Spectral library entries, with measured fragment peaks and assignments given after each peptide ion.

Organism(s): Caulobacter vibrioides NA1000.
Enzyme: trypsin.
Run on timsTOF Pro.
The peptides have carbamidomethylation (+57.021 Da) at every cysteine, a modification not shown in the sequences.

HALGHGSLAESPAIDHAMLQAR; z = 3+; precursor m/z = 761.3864
225.1223	27	?
242.1480	25	ALG internal
270.1147	22	?
314.1710	82	LAE internal
379.2100	87	b4
383.6906	27	?
401.2041	23	SLAE internal
418.1993	27	?
429.1926	24	?
441.2141	22	?
441.7099	25	?
501.1985	24	?
512.2397	24	?
516.2618	59	b5
521.7504	32	b11-H2O++
523.2761	29	?
530.7606	96	b11++
543.2683	25	?
555.3129	35	?
559.2894	24	?
579.7933	24	?
612.3071	46	?
615.2452	25	?
618.3220	33	?
618.3402	73	y5
621.3085	24	?
655.3360	26	y12++
689.3660	40	y6
690.3864	26	?
693.0212	44	?
747.3846	39	?
774.3907	22	?
794.3909	24	?
826.4351	80	y7
828.4360	30	?
830.4080	27	?
833.4083	31	?
837.4243	32	?
844.4470	65	b9
869.3548	65	?
883.9538	30	y17++
940.3934	23	?
941.4660	98	y8
952.9780	45	?
973.4755	95	b10
1007.5222	26	?
1039.0448	24	?
1042.4977	25	b11-H2O
1061.5201	25	?
1096.4937	39	?
1097.4795	29	?
1158.5674	71	?
1210.5533	26	?
1222.6342	189	y11
1228.6105	71	b13
1456.7163	52	b15
1524.7085	187	?
1925.9373	59	?
1944.9512	73	?
1961.9723	43	?
2074.0542	103	y20
2145.0859	96	y21
2264.1514	75	?
2282.1411	999	precursor
Confidence: 99%

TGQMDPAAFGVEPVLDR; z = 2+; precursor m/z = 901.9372
259.1754	16	?
287.1228	32	?
287.1332	92	b3
290.1440	20	y2
311.1722	16	?
356.1919	39	?
362.1806	24	?
375.1315	19	QMD internal
387.2010	34	PAAF internal
390.1758	62	?
402.1710	23	?
403.2275	36	y3
418.1746	31	b4
418.2290	14	?
458.2410	36	?
475.2666	235	?
485.2502	21	?
499.2312	16	?
503.2599	251	?
516.1761	38	b5-NH3
519.2755	35	?
529.2773	17	?
533.2006	209	b5
571.3167	22	?
599.3506	100	y5
600.3143	45	?
620.3219	36	?
635.8412	27	y12++
636.3459	30	y12++ 13C
685.3956	30	?
691.3574	55	?
701.2891	55	b7
713.3976	116	?
728.3920	77	y6
770.4162	27	?
772.3243	120	b8
804.4465	33	?
823.4056	17	?
827.4641	20	y7
841.4563	31	?
884.4811	137	y8
892.9340	17	precursor-H2O++
893.4270	38	precursor-NH3++
919.3942	64	b9
964.4581	27	?
964.4768	41	?
1031.5481	109	y9
1035.5176	47	?
1075.4893	23	b11
1092.5325	146	?
1102.5898	48	y10
1204.5400	20	b12
1205.6188	27	?
1270.6792	113	y12
1302.6726	513	?
1313.6427	21	?
1385.7094	16	y13
1449.7408	54	?
1620.7996	109	?
1733.8894	49	?
1767.8971	26	?
1786.9222	33	?
1800.9016	29	?
1802.9033	999	?
Confidence: 99%

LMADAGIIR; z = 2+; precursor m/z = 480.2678
217.1371	33	a2
231.0992	32	?
271.1751	75	y2-NH3
283.1142	41	?
300.7591	28	?
301.1520	34	?
306.1577	45	?
313.2221	28	?
316.1493	52	?
319.1184	24	?
344.1663	29	?
357.1738	83	?
361.1969	32	?
371.1664	29	?
379.2090	26	?
396.1703	32	?
400.2187	37	?
415.7179	34	?
416.1926	37	?
434.1872	29	?
436.7350	32	?
443.2256	28	?
454.1979	39	?
458.3114	82	y4
470.7448	28	?
472.7569	25	?
491.2451	39	?
508.2620	32	?
513.2976	32	?
529.2964	32	?
529.3463	484	y5
576.2579	32	?
583.2471	26	?
590.3071	111	?
618.2993	366	?
619.2870	70	?
626.3679	26	y6-H2O
631.3557	29	?
641.2704	27	?
644.3177	32	?
644.3755	306	y6
658.3497	25	?
659.3644	37	?
661.3381	193	?
682.3300	25	?
684.3833	28	?
715.4086	999	y7
717.3622	67	?
719.3872	26	?
720.3730	33	?
740.3372	26	?
746.4017	48	?
747.3642	43	?
756.4702	34	?
775.4162	30	?
785.4097	28	b8
788.4009	173	?
846.4501	204	y8
847.4014	26	?
847.4250	45	?
861.4260	86	?
861.4501	59	?
862.5148	27	?
869.5132	73	?
Confidence: 99%

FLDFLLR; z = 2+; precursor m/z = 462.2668
262.9355	93	?
379.2121	61	?
401.2834	76	y3
418.1948	66	?
522.7805	116	?
548.3502	305	y4
610.4193	71	?
663.3834	999	y5
665.3855	100	?
776.4748	132	y6
777.4680	109	?
854.3627	92	?
Confidence: 90%